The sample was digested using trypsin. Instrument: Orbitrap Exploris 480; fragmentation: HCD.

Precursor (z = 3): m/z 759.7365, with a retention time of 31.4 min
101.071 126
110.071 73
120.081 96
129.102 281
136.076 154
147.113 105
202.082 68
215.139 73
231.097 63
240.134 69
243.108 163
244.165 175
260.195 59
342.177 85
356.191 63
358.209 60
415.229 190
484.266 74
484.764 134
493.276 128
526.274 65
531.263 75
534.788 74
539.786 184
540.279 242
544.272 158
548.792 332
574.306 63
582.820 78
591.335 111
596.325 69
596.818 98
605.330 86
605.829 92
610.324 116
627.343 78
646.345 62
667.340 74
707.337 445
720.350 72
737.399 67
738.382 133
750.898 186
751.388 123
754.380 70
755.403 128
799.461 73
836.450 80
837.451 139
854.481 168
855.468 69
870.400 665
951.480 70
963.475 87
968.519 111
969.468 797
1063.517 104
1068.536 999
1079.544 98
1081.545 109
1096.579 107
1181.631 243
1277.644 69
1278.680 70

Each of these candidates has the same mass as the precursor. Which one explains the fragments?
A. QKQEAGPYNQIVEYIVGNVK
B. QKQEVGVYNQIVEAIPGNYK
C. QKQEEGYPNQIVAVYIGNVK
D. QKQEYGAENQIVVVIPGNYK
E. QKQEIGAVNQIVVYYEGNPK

E, i.e. QKQEIGAVNQIVVYYEGNPK.

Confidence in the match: 0.99
Fragment assignments:
101.071 → a_1
120.081 → b_2-H2O^2
129.102 → y_1-H2O
136.076 → imm Y
147.113 → y_1
240.134 → b_2-NH3
243.108 → internal NQ
244.165 → y_2
342.177 → internal VNQ
356.191 → internal NQI
358.209 → y_3
415.229 → y_4
484.764 → b_9^2
539.786 → b_10-H2O^2
540.279 → b_10-NH3^2
544.272 → y_5
548.792 → b_10^2
596.325 → b_11-H2O^2
596.818 → b_11-NH3^2
605.330 → b_11^2
605.829 → b_11^2 M+1
610.324 → b_5-NH3
627.343 → b_5
667.340 → b_6-NH3
707.337 → y_6
737.399 → b_7-H2O
738.382 → b_7-NH3
755.403 → b_7
837.451 → b_8-NH3
854.481 → b_8
870.400 → y_7
951.480 → b_9-NH3
968.519 → b_9
969.468 → y_8
1068.536 → y_9
1079.544 → b_10-NH3
1096.579 → b_10
1181.631 → y_10